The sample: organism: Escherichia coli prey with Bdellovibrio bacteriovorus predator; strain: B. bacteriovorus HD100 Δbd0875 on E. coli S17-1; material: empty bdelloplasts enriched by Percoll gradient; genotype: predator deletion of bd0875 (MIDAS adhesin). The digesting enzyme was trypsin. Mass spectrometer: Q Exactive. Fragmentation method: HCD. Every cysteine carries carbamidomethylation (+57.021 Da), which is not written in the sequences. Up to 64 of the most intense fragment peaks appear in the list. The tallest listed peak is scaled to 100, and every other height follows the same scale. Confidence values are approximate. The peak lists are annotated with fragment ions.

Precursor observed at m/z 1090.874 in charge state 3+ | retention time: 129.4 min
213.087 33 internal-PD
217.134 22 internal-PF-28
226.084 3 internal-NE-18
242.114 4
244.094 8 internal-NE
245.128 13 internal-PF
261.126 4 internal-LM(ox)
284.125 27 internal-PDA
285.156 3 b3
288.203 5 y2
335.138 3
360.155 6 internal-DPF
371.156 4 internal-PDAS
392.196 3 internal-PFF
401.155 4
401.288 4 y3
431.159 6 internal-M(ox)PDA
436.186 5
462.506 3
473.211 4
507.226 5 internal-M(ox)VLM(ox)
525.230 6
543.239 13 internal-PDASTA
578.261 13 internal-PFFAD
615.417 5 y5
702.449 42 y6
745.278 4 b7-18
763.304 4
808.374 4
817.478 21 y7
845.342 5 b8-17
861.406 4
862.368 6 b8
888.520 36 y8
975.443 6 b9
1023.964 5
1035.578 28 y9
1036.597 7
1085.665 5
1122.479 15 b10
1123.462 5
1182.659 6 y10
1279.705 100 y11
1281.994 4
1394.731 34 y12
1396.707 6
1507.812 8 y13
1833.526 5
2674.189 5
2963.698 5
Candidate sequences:
1) GINESDM(ox)VLM(ox)PDASTAVIDPFFADSTLIIR, 0.99
PTMs: oxidation on M7 and oxidation on M10
Monoisotopic mass: 3269.5836 Da
Cleavages seen: 15 of 29
Measured neutral mass: 3269.600 Da
Order not shown by the fragments: G1-N3, E4-V8, P11-V17, T26-L27, I29-R30